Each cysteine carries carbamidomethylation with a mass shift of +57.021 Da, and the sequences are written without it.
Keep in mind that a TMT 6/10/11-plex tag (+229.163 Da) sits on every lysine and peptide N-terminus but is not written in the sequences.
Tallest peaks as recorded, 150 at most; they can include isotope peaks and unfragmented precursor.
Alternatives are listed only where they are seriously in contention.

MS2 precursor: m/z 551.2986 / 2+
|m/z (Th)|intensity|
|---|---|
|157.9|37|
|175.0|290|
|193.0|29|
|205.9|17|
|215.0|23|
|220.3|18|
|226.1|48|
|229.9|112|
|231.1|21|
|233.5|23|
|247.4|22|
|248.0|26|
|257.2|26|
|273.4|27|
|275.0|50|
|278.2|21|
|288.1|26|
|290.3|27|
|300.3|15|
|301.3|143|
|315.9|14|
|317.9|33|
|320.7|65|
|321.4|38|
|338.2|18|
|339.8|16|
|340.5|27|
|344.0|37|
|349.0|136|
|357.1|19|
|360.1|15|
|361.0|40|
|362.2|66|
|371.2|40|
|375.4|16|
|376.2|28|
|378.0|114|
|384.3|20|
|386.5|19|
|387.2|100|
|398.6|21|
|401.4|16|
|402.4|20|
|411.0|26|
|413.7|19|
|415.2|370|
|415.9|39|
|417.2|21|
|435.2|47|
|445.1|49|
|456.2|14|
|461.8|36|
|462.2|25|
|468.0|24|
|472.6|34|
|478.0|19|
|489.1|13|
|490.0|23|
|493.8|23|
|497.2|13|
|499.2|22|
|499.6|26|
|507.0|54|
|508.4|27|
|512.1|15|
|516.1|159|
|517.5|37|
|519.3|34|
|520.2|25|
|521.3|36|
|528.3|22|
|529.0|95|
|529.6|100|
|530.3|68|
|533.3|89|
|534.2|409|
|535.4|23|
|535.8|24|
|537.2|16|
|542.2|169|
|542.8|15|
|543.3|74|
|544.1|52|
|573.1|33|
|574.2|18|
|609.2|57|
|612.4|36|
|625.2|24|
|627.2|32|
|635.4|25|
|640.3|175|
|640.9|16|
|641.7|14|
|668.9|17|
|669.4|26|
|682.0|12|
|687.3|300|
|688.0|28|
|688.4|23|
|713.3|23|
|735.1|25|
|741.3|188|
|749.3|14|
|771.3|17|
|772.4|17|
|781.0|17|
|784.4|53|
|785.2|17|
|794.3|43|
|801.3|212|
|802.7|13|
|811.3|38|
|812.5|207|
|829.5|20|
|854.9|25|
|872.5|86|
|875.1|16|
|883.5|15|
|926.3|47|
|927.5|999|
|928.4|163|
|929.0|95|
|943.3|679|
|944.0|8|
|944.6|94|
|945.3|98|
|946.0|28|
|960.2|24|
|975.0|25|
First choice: ANPQTADR (confident, 99%)
PTMs: only the fixed ones; Error: +4.5 ppm; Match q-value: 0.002; Source protein: Exodeoxyribonuclease III (xthA, P09030); Protein positions: 202-209; Observed mass: 1100.583 Da; Specificity: one end was not made by the enzyme; Residues whose order the peaks leave open: P3-Q4
Fragment assignments:
y1 +R 175.0
y4 +TAD 462.2
y6 +PQ 687.3
y7 +N 801.3
b1 +A 301.3
b2 +N 415.2
b4 +PQ 640.3
b5 +T 741.3
b6 +A 812.5
b7 +D 927.5
y6-H2O 669.4
b6-H2O 794.3
a2 387.2
parent-H2O++ 542.2
b7 iso1 928.4

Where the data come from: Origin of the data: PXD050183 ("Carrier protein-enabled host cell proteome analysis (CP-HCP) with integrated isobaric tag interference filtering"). The sample was taken from Escherichia coli. Sample details: strain: DH5-alpha; material: cell lysate digest; medium: LB broth. The protease here was trypsin. Recorded with CID fragmentation (instrument: Orbitrap Fusion). Low-resolution MS/MS; allow 0.5 m/z on fragment masses.